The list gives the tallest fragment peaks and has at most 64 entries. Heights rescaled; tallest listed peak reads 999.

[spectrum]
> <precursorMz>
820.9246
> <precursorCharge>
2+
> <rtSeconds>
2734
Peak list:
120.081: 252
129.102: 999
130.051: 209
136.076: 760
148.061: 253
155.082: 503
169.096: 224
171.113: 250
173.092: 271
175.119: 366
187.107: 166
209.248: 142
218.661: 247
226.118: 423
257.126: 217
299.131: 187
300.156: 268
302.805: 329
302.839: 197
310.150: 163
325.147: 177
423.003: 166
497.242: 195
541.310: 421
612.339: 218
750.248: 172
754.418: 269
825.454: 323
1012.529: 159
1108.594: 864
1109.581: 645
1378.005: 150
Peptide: ATATSTPWAAAAPTPAR
Match confidence: very likely
Modified residues: none
Formula: C72H113N21O23
Precursor error: +1.7 ppm
Explained intensity: 36%
Bonds covered: 7 of 16
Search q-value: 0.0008
Measured neutral mass: 1639.835 Da
Identified fragments: 175.12 y(1), 541.31 y(5), 612.34 y(6), 754.42 y(8), 825.45 y(9), 1108.59 y(11), 173.09 b(2), 155.08 b(2)-H2O, 226.12 b(3)-H2O

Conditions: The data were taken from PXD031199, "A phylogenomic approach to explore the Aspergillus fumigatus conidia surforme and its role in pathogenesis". Sample conditions: material: conidial surface peptides (trypsin shaving); medium: potato dextrose agar. The digestion used trypsin. Note that the instrument was Q Exactive HF.